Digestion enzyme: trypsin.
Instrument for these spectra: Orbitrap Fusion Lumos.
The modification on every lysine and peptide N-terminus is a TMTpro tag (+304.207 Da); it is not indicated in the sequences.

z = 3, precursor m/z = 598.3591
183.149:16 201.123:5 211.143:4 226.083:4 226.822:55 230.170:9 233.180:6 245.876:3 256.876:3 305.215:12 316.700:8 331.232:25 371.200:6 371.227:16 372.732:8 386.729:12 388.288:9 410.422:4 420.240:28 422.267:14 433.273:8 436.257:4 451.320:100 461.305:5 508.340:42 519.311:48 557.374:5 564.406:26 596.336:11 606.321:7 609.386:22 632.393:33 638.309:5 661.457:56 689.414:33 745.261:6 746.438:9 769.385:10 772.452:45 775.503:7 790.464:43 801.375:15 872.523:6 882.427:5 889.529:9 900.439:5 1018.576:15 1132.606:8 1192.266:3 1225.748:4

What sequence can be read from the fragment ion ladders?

Charge 3+ and m/z 598.3591 put the neutral mass of the precursor at 1792.055 Da.

The y ladder begins at 19.018 (water plus a proton) and is read from the C-terminus:
y1 451.320: +432.302 = K(+304.21)
y2 564.406: +113.086 = L/I
y3 661.457: +97.051 = P
y4 775.503: +114.046 = N
From the last y ion up to MH+: 1017.56 = an open gap

b ladder from the N-terminus, baseline proton = 1.007:
b1 420.240: +419.233 = D with the terminal +304.21
b2 519.311: +99.071 = V
b3 632.393: +113.082 = L/I
b4 689.414: +57.021 = G
b5 790.464: +101.050 = T
b6 889.529: +99.065 = V
b7 1018.576: +129.047 = E
b8 1132.606: +114.030 = N
Remainder from the last b ion to MH+ minus water: 642.45 = an open gap

Spectrum assigned to DVLGTVENPIK (calc. 1792.059 Da). The steps do not tell L from I, so the letters chosen there are not shown by the ladders.

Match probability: 99%
Fragment assignments: y1 +K = 451.320, y2 +I = 564.406, y3 +P = 661.457, y3++ = 331.232, y4 +N = 775.503, b1 +D = 420.240, b2 +V = 519.311, b3 +L = 632.393, b4 +G = 689.414, b5 +T = 790.464, b6 +V = 889.529, b7 +E = 1018.576, b8 +N = 1132.606, b5-H2O = 772.452, PI-CO internal = 183.149, TV internal = 201.123, PI internal = 211.143, VLGT internal = 371.227, intact tag = 305.215